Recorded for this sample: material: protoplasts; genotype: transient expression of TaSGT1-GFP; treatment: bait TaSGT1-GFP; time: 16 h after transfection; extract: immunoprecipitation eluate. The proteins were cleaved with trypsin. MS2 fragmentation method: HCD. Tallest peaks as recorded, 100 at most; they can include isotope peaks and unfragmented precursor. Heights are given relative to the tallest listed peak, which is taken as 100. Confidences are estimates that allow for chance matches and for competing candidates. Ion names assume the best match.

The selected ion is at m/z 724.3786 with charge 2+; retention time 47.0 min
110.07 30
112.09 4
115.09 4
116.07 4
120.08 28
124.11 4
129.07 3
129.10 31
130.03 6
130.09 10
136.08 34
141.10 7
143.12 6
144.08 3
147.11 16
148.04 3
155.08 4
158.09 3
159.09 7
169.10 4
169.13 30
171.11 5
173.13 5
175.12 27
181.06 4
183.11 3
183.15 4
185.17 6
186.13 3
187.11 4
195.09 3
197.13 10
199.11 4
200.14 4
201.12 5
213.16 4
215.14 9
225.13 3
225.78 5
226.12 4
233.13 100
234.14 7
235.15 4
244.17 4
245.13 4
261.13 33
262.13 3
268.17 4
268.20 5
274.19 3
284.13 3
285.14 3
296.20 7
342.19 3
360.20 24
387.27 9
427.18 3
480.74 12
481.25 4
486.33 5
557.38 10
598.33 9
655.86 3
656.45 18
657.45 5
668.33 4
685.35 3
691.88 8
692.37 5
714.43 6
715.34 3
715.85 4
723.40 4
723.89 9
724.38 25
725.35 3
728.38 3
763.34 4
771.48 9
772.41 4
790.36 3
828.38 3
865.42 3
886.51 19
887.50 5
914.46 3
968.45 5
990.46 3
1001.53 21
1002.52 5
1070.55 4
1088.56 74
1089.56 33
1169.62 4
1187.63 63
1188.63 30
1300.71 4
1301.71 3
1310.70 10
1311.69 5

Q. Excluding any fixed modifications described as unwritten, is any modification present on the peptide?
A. The answer is yes: oxidation on M1.

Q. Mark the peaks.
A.
- a2, 233.13
- y10, 1088.56
- y11, 1187.63
- y10 isotope, 1089.56
- b2, 261.13
- y11 isotope, 1188.63
- y1, 175.12
- precursor^2, 724.38
- b3, 360.20
- y9, 1001.53
- y8, 886.51
- y6, 656.45
- y5, 557.38
- b2-64, 197.13
- y3, 387.27
- y7, 771.48
- b3-64, 296.20
- a2 isotope, 234.14
- IV-28 internal, 185.17
- VA-28 internal, 143.12
- VA internal, 171.11
- y8 isotope, 887.50
- y6 isotope, 657.45
- y10-18, 1070.55
- VS-18 internal, 169.10
- R-17 immonium, 112.09
- y12, 1300.71
- y11-18, 1169.62
- IV internal, 213.16
- VS internal, 187.11
- b3-18, 342.19
- y2, 274.19
- b2 isotope, 262.13
- y1-17, 158.09
- y12 isotope, 1301.71

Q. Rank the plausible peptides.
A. M(ox)IVSDDDVAVLVR
Certainty: almost certain
Next best: n/a